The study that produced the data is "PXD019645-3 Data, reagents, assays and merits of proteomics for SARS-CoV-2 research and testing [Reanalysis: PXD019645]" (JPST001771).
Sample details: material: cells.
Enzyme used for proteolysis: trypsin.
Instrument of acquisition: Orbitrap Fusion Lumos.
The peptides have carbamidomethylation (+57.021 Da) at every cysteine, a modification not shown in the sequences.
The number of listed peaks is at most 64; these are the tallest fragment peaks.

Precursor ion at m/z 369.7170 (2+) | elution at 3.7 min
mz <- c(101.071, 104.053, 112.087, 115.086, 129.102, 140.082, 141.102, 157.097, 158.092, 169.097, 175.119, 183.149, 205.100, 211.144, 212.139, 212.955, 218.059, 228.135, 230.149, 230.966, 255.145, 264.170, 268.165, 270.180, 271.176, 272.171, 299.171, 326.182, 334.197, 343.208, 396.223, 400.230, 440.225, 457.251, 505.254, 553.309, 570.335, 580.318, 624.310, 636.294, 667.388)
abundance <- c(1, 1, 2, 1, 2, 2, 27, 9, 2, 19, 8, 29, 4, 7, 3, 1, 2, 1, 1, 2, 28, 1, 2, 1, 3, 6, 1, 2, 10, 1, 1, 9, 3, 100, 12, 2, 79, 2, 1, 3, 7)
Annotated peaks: y1+ +R (175.119) | y2+ +P (272.171) | y3+ +A (343.208) | y4+ +G (400.230) | y5+ +G (457.251) | y6+ +L (570.335) | y7+ +P (667.388) | y7++ (334.197) | b2+ +AP (169.097) | b5+ +LGG (396.223) | y1-NH3+ (158.092) | y2-NH3+ (255.145) | y3-NH3+ (326.182) | y5-NH3+ (440.225) | y6-NH3+ (553.309) | b3-H2O+ (264.170) | a2+ (141.102) | internal PL-CO (183.149) | internal PL (211.144) | internal LGG (228.135) | internal PLG (268.165) | internal LGGA (299.171) | R-NH3 immonium (112.087)
Best match: APLGGAPR (confidence 99%)
Theoretical neutral mass: 737.4184 Da
Matched intensity: 87%
Backbone bonds with an ion: 7 of 7
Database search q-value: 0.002
Precursor neutral mass: 737.419 Da
Stretches of unproven order: none